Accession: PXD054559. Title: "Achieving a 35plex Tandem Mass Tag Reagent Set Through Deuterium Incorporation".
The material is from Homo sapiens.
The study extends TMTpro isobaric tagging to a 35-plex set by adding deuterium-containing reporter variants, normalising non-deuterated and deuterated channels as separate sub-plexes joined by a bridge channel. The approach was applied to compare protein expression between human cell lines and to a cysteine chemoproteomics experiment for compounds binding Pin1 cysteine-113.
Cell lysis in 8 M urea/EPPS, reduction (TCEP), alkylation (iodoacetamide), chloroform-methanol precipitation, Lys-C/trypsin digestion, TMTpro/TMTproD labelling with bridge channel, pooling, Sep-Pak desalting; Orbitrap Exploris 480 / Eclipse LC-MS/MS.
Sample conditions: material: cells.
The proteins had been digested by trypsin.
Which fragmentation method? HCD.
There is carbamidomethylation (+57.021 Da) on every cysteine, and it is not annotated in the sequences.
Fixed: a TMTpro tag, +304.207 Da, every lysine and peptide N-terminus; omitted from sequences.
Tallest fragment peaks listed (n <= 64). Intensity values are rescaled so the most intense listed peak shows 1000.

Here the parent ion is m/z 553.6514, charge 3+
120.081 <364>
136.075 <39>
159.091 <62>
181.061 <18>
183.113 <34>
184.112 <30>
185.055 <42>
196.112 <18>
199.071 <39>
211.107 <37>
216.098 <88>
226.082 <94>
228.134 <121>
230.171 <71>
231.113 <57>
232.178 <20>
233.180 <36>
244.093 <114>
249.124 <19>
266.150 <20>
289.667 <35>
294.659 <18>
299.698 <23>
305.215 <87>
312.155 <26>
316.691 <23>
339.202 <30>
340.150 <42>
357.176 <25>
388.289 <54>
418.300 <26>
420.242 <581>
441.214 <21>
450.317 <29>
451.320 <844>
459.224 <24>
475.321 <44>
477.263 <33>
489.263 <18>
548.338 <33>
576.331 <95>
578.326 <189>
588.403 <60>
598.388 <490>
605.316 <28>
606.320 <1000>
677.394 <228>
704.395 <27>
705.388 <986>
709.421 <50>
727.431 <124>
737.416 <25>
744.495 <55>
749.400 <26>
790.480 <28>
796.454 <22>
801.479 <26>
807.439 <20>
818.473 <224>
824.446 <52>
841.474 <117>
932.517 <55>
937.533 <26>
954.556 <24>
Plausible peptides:
* DWVLNEFK, very strong, 99%
Bond coverage: 7 of 7
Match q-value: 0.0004
From protein: Probable ATP-dependent RNA helicase DDX5 (DDX5, P17844)
Organism: Homo sapiens
Order not fixed by the main ion series: none
Interpreted peaks: 606.320 -> b2; 705.388 -> b3; 451.320 -> y1; 420.242 -> b1; 598.388 -> y2; 120.081 -> immonium F; 677.394 -> a3; 818.473 -> b4; 578.326 -> a2; 727.431 -> y3; 228.134 -> int. LN; 841.474 -> y4; 244.093 -> int. NE; 226.082 -> int. NE-H2O; 216.098 -> int. NE-CO; 305.215 -> cleaved tag; 159.091 -> immonium W; 932.517 -> b5; 824.446 -> y4-NH3; 709.421 -> y3-H2O; 790.480 -> a4; 937.533 -> y5-NH3; 357.176 -> int. LNE; 954.556 -> y5; 299.698 -> y2++